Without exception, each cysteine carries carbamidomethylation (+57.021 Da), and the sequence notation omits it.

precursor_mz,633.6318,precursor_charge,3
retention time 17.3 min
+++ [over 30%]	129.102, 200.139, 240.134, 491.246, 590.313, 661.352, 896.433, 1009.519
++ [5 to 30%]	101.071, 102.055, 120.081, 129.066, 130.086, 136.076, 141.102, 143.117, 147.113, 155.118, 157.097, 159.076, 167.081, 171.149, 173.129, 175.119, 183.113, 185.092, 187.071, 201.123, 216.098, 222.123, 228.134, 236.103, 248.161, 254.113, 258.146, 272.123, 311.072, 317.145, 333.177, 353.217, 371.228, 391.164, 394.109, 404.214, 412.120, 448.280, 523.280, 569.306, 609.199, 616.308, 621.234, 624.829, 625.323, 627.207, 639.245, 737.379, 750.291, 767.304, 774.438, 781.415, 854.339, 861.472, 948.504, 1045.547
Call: NIM[+31.9898]M[+15.9949]TQSPSSLAVSAGEK (prob. 0.90)
PTMs: dioxidation on M3 and oxidation on M4 | Elemental formula: C76H131N21O31S2 | Precursor error: -1.3 ppm | Cleavages seen: 14 of 17 | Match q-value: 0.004 | Measured neutral mass: 1897.874 Da | Order not fixed by the main ion series: N1-I2, M4-T5, G16-E17
Peak labels: 101.071 = imm. Q, 102.055 = imm. E, 129.102 = y1-H2O, 130.086 = y1-NH3, 147.113 = y1, 200.139 = a2, 216.098 = int. SAG, 228.134 = b2, 254.113 = int. SPS-H2O, 258.146 = y2-H2O, 272.123 = int. SPS, 317.145 = int. TQS, 333.177 = y3, 371.228 = int. SLAV, 391.164 = b3, 394.109 = int. M[+31.9898]M[+15.9949]T-H2O, 404.214 = y4, 412.120 = int. M[+31.9898]M[+15.9949]T, 491.246 = y5, 523.280 = y11++, 590.313 = y6, 621.234 = b5-H2O, 639.245 = b5, 661.352 = y7, 767.304 = b6, 774.438 = y8, 854.339 = b7, 861.472 = y9, 948.504 = y10, 1045.547 = y11

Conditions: Digestion enzyme: trypsin. Fragment spectra were generated by HCD and measured on Q Exactive HF.